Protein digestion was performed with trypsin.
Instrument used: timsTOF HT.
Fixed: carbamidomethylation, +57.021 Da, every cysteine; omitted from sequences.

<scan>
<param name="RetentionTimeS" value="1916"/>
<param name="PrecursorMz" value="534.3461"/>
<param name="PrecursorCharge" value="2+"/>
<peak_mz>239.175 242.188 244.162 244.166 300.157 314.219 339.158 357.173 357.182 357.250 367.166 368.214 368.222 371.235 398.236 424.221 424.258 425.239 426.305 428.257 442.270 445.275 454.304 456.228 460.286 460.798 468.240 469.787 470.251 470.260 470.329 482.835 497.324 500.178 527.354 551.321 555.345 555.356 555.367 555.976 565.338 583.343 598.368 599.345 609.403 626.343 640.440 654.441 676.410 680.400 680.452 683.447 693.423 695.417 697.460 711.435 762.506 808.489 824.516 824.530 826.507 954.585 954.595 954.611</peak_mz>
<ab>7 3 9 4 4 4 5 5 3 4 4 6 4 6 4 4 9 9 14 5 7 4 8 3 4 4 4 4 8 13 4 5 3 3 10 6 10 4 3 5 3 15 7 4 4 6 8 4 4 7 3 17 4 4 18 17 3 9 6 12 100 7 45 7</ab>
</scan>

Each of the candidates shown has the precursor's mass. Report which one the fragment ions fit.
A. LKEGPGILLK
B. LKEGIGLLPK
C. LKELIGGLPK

Answer B: LKEGIGLLPK. How many b and y ions match? 9 for A, 13 for B and 9 for C.

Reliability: 99%
Fragment annotation:
- 242.188: b2
- 244.166: y2
- 300.157: int EGI
- 357.250: y3
- 371.235: b3
- 428.257: b4
- 470.329: y4
- 527.354: y5
- 640.440: y6
- 683.447: a7
- 693.423: b7-H2O
- 697.460: y7
- 711.435: b7
- 808.489: y8-H2O
- 824.530: b8
- 826.507: y8
- 954.595: y9